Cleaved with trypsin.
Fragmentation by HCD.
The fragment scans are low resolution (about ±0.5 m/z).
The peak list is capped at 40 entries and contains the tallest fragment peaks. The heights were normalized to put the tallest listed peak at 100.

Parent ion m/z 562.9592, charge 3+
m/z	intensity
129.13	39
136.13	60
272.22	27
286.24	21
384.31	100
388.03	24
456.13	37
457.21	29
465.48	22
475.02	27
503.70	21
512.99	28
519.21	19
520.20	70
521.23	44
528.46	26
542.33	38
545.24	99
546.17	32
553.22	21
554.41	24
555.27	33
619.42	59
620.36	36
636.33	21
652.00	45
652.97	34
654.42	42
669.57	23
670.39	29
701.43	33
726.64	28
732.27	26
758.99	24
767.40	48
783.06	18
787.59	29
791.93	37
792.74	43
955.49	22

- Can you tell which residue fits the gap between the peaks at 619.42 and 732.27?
  The interval measures 112.85 and matches leucine or isoleucine (L/I), residue mass 113.08.

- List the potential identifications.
  NGNVLREGDLVTM[Oxidation]PR [0.99]

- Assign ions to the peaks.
  272.22: y2
520.20: y4
619.42: y5
732.27: y6
652.00: y11++
701.43: y12++
286.24: b3
654.42: b6
955.49: b9
636.33: b6-H2O

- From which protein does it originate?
  Glutathione hydrolase 1 proenzyme (GGT1, P20735), residues 197 to 211; the same sequence is also encoded elsewhere (other genes: 5).

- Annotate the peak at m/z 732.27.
  m/z 732.27 is due to y6, that is, the last 6 residues (LVTMPR), charge 1+.

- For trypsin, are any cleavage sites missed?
  1 missed: after R6.